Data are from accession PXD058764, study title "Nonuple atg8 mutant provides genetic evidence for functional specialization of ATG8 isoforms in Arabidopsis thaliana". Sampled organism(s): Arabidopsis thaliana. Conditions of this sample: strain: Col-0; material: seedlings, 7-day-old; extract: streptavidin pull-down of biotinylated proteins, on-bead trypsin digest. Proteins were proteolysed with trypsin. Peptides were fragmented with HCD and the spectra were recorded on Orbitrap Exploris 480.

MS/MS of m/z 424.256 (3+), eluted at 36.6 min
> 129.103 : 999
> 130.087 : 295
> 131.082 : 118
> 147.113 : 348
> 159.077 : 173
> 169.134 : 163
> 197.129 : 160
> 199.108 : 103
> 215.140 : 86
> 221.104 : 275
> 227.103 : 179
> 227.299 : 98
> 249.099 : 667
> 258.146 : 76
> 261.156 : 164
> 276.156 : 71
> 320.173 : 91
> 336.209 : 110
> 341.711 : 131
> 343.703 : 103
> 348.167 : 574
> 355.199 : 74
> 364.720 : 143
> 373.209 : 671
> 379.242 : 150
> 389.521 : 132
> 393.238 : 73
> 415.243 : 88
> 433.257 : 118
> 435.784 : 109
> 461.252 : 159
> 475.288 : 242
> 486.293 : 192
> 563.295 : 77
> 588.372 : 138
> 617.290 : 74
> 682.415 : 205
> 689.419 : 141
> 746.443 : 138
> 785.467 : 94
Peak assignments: 147.113 y1, 276.156 y2, 373.209 y3, 486.293 y4, 682.415 y6, 341.711 y6++, 249.099 b2, 348.167 b3, 461.252 b4, 343.703 b6++, 785.467 b7, 393.238 b7++, 129.103 y1-H2O, 130.087 y1-NH3, 258.146 y2-H2O, 355.199 y3-H2O, 221.104 a2, 320.173 a3, 433.257 a4, 169.134 int. PV-CO, 197.129 int. PV, 199.108 int. PE-CO, 227.103 int. PE
Leading candidate: [-18.0106]-EHVIKPVIPEK (moderate, 70%)
Measured neutral mass: 1269.746 Da